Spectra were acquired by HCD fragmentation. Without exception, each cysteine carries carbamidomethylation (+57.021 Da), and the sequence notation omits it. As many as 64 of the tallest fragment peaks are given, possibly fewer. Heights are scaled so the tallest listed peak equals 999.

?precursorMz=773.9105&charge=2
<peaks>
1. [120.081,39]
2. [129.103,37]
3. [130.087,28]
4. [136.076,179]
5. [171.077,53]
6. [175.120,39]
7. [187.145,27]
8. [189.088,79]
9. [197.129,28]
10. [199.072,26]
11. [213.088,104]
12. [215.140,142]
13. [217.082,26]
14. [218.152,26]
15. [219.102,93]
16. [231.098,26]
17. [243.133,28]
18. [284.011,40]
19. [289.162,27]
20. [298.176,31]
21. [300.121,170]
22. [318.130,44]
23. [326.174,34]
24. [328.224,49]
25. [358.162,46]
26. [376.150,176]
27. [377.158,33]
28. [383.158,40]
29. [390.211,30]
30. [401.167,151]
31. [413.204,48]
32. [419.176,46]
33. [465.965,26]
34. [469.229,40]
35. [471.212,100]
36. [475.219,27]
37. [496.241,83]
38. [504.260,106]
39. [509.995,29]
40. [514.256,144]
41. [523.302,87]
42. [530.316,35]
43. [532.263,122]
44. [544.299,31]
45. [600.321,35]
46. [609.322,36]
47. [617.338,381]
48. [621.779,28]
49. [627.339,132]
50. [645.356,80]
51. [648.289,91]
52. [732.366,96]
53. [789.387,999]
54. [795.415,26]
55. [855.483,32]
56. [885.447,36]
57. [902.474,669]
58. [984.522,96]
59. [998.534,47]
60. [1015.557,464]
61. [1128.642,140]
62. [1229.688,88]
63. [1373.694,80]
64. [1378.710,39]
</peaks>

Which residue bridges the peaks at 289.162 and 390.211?
Subtraction gives 101.049, which matches the residue mass of threonine (T) (101.048).

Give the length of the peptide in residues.
It has 14 residues.

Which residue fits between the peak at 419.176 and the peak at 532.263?
Spacing 113.087 -> leucine or isoleucine (L/I), residue mass 113.084.

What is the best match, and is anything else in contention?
{"TSETLLLGDLNTNR": "99%"}

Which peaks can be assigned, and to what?
175.120 (y1), 289.162 (y2), 390.211 (y3), 617.338 (y5), 732.366 (y6), 789.387 (y7), 902.474 (y8), 1015.557 (y9), 1128.642 (y10), 1229.688 (y11), 189.088 (b2), 318.130 (b3), 419.176 (b4), 532.263 (b5), 885.447 (y8-NH3), 998.534 (y9-NH3), 171.077 (b2-H2O), 300.121 (b3-H2O), 401.167 (b4-H2O), 514.256 (b5-H2O), 627.339 (b6-H2O), 187.145 (int. TL-CO), 197.129 (int. TL-H2O), 199.072 (int. SE-H2O), 213.088 (int. ET-H2O), 215.140 (int. TL), 217.082 (int. SE), 231.098 (int. ET), 328.224 (int. TLL)

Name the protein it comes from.
Intraflagellar transport protein 172 homolog (IFT172, Q9UG01), residues 373 to 386.

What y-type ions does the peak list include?
y1, y2, y3, y5, y6, y7, y8, y9, y10 and y11.

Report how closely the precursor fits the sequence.
theoretical_mz=773.9072; error=+4.3 ppm.

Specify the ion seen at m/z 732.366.
The annotation at m/z 732.366 is y6, which stands for the last 6 residues (DLNTNR), charge 1+.